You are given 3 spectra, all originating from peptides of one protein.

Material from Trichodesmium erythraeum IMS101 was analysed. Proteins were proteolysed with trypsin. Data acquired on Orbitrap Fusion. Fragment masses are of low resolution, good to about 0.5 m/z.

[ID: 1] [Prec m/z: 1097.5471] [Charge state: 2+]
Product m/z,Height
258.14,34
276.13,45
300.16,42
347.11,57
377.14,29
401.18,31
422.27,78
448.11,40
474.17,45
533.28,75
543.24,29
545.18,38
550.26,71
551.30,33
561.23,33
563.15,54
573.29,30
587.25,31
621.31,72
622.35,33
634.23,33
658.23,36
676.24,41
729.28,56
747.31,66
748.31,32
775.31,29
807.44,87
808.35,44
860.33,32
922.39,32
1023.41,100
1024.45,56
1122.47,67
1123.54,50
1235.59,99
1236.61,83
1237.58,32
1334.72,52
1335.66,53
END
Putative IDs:
1. LADTC(cam)DALVLVTDWAQFQK	99%
Peak labels:
300.16 b3
401.18 b4
422.27 y3
543.24 b5-H2O
550.26 y4
551.30 y4 M+1
561.23 b5
621.31 y5
622.35 y5 M+1
658.23 b6-H2O
676.24 b6
729.28 b7-H2O
747.31 b7
748.31 b7 M+1
807.44 y6
808.35 y6 M+1
860.33 b8
922.39 y7
1023.41 y8
1024.45 y8 M+1
1122.47 y9
1123.54 y9 M+1
1235.59 y10
1236.61 y10 M+1
1334.72 y11
1335.66 y11 M+1

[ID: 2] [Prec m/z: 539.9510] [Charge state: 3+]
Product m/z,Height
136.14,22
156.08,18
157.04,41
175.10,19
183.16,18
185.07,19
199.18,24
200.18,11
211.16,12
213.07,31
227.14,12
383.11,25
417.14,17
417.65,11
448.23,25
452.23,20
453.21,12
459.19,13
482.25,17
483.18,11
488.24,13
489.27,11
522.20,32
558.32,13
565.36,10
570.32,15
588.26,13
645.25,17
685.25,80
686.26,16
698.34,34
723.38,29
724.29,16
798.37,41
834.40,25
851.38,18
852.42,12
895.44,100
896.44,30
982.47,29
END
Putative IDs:
1. KQLEAAGFQYVGIGH	99%
Peak labels:
136.14 imm(Y)
156.08 y1
213.07 y2
383.11 y4
482.25 y5
570.32 b5
645.25 y6
698.34 b7
723.38 b14-NH3++ or b14-H2O++

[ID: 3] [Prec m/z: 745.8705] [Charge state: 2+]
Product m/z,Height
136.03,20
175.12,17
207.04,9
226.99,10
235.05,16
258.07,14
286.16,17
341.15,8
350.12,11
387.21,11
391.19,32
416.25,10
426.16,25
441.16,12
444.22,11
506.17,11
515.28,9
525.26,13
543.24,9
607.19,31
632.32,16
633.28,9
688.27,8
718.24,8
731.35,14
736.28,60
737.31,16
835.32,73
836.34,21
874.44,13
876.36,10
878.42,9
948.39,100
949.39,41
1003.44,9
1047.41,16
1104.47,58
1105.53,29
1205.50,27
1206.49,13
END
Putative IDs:
1. DGLTGVLVETDSER	99%
Peak labels:
175.12 y1
258.07 a3
286.16 b3
387.21 b4
391.19 y3
416.25 a5
426.16 b5-H2O
444.22 b5
506.17 y4
515.28 a6 or y9-H2O++
525.26 b6-H2O
543.24 b6
607.19 y5
688.27 y13++
718.24 y6-H2O
736.28 y6
737.31 y6 M+1
835.32 y7
836.34 y7 M+1
948.39 y8
949.39 y8 M+1
1047.41 y9
1104.47 y10
1105.53 y10 M+1
1205.50 y11
1206.49 y11 M+1

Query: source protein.
UDP-glucose 6-dehydrogenase (Tery_2477, Q111Y8).

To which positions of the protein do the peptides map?
DGLTGVLVETDSER (400-413), LADTCDALVLVTDWAQFQK (414-432), KQLEAAGFQYVGIGH (457-471).

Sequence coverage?
The coverage comes to 48 of 471 residues, or 10%.